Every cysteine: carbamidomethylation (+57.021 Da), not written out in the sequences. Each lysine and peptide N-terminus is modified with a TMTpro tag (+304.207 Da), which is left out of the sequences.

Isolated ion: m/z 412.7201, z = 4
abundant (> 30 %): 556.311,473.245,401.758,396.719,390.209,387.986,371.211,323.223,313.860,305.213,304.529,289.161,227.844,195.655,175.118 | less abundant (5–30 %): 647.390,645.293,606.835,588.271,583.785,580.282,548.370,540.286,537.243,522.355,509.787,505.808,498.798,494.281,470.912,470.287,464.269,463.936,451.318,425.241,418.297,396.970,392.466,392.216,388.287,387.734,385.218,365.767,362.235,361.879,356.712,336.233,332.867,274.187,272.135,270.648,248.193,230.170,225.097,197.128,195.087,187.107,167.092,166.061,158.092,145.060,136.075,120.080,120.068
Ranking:
1) IIRDHGDM[Oxidation]TNR, near certain
Modifications: oxidation on M8
Molecular formula: C61[13C]7H115N21[15N]2O22S
Mass error: +1.8 ppm
Cleavages seen: 8 of 10
Measured neutral mass: 1646.851 Da
Stretches of unproven order: I2-D4
Peaks accounted for:
  175.118 y1
  305.213 intact tag
  289.161 y2
  390.209 y3
  396.719 parent-64^4
  401.758 b4^2
  556.311 b7^2
  473.245 y4-64
  371.211 b7^3
  313.860 b5^3
  272.135 y2-17
  418.297 b1
  470.287 b5^2
  158.092 y1-17
  645.293 y6-64
  588.271 y5-64
  396.970 parent-64^4 13C
  332.867 b6^3
  537.243 y4
  385.218 int. IRD
  498.798 b6^2

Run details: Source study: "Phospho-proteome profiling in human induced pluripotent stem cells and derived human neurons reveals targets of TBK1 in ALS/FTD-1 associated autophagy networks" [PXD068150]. The material is from Homo sapiens. Conditions of this sample: method: TMTpro 18-plex, Orbitrap HCD MS2. Protease: trypsin. The method of fragmentation was HCD.